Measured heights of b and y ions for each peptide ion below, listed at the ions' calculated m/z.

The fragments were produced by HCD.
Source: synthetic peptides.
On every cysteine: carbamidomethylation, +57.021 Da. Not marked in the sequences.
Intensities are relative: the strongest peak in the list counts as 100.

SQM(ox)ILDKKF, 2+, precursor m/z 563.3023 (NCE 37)
(166.086,19) y1; (216.098,100) b2; (294.181,47) y2; (325.697,1) y5^2+; (363.133,45) b3; (422.276,42) y3;
(455.757,6) y7^2+; (476.217,12) b4; (537.303,20) y4; (589.301,2) b5; (650.387,29) y5; (704.328,1) b6;
(763.471,18) y6; (910.507,18) y7

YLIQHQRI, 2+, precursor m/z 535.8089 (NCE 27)
(277.155,82) b2; (288.203,9) y2; (341.193,11) y5^2+; (390.239,12) b3; (397.735,70) y6^2+; (416.262,29) y3;
(454.277,41) y7^2+; (470.262,14) b7^2+; (518.297,6) b4; (553.320,66) y4; (655.356,8) b5; (681.379,98) y5;
(783.415,2) b6; (794.463,100) y6; (907.547,9) y7

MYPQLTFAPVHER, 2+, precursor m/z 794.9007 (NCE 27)
(175.119,3) y1; (295.111,6) b2; (304.162,2) y2; (441.220,2) y3; (520.222,2) b4; (599.322,4) y10^2+;
(633.307,3) b5; (637.342,22) y5; (647.849,100) y11^2+; (708.379,16) y6; (729.380,6) y12^2+; (734.354,2) b6;
(855.447,19) y7; (956.495,33) y8; (1069.579,24) y9; (1197.637,4) y10; (1294.690,12) y11

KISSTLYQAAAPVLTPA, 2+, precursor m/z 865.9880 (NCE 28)
(187.108,100) y2; (288.155,19) y3; (401.239,1) y4; (496.774,3) b9^2+; (532.293,3) b10^2+; (567.811,6) b11^2+;
(597.361,7) y6; (616.338,7) b12^2+; (630.382,4) b6; (665.872,4) b13^2+; (668.398,2) y7; (722.414,2) b14^2+;
(772.938,9) b15^2+; (793.445,6) b7; (921.504,5) b8; (992.541,5) b9; (1063.578,10) b10; (1134.615,43) b11;
(1330.737,9) b13; (1443.821,6) b14; (1544.868,9) b15

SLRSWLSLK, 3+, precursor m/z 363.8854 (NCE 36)
(147.113,100) y1; (179.116,2) b3^2+; (201.123,25) b2; (260.197,30) y2; (347.229,58) y3; (357.224,46) b3;
(444.257,34) b4; (445.266,11) y7^2+; (460.313,12) y4; (472.272,3) b8^2+; (630.336,38) b5; (743.420,12) b6

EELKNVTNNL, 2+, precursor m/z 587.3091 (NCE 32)
(132.102,42) y1; (246.145,68) y2; (259.092,100) b2; (360.188,12) y3; (372.177,18) b3; (461.235,10) y4;
(500.271,14) b4; (521.762,6) b9^2+; (614.314,31) b5; (713.383,64) b6; (802.442,31) y7; (814.430,29) b7;
(928.473,35) b8; (1042.516,14) b9

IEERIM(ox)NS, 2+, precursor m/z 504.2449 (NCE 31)
(106.050,10) y1; (220.093,18) y2; (243.134,38) b2; (394.702,7) b6^2+; (528.278,19) b4; (636.313,9) y5;
(641.362,8) b5; (765.356,80) y6; (788.397,41) b6; (894.399,100) y7

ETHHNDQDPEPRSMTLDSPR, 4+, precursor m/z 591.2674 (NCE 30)
(175.119,2) y1; (272.172,2) y2; (359.204,15) y3; (367.646,5) b6^2+; (368.156,2) b3; (431.676,3) b7^2+;
(462.566,14) y12^3+; (474.231,10) y4; (489.189,13) b8^2+; (505.215,2) b4; (515.222,2) b13^3+; (580.298,51) y10^2+;
(602.237,2) b10^2+; (619.258,1) b5; (644.819,5) y11^2+; (665.638,2) y17^3+; (688.362,2) y6; (693.346,100) y12^2+;
(711.324,2) y18^3+; (734.285,3) b6; (750.859,9) y13^2+; (814.888,4) y14^2+; (862.344,2) b7; (977.371,5) b8

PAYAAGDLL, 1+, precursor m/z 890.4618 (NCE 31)
(169.097,54) b2; (245.186,5) y2; (332.160,100) b3; (403.198,80) b4; (474.235,38) b5; (531.256,13) b6;
(559.309,4) y6; (646.283,78) b7; (722.372,6) y7; (759.367,15) b8

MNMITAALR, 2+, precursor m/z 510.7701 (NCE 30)
(175.119,6) y1; (246.091,65) b2; (288.203,2) y2; (359.240,5) y3; (377.131,24) b3; (430.277,15) y4;
(490.215,2) b4; (531.325,100) y5; (644.409,55) y6; (775.449,58) y7; (889.492,24) y8

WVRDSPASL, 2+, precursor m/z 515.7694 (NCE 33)
(132.102,53) y1; (219.134,80) y2; (286.155,3) b2; (322.661,5) b5^2+; (371.188,22) b6^2+; (387.224,4) y4;
(406.706,10) b7^2+; (442.256,3) b3; (450.222,6) b8^2+; (557.283,9) b4; (644.315,43) b5; (741.368,3) b6;
(745.384,13) y7; (812.405,100) b7; (844.452,9) y8; (899.437,40) b8

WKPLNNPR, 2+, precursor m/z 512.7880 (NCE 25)
(315.182,22) b2; (355.701,8) y6^2+; (419.748,4) y7^2+; (500.258,1) y4; (613.342,1) y5; (710.394,100) y6

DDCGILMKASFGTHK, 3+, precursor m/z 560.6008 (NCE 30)
(147.113,15) y1; (231.061,15) b2; (284.172,3) y2; (338.674,2) y6^2+; (374.193,1) y7^2+; (391.092,6) b3;
(438.240,10) y8^2+; (442.241,6) y4; (448.113,6) b4; (503.761,11) y9^2+; (560.303,100) y10^2+; (589.309,6) y5;
(616.845,9) y11^2+; (645.355,45) y12^2+; (674.281,2) b6; (725.371,40) y13^2+; (747.378,15) y7; (782.884,2) y14^2+;
(875.473,6) y8; (1006.514,4) y9; (1119.598,2) y10

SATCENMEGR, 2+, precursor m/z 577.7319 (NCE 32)
(159.076,37) b2; (175.119,5) y1; (232.140,32) y2; (260.124,12) b3; (361.183,26) y3; (420.155,1) b4;
(448.173,23) y7^2+; (492.223,25) y4; (498.697,17) y8^2+; (549.197,1) b5; (606.266,69) y5; (735.309,100) y6;
(895.340,84) y7; (996.387,56) y8; (1067.424,2) y9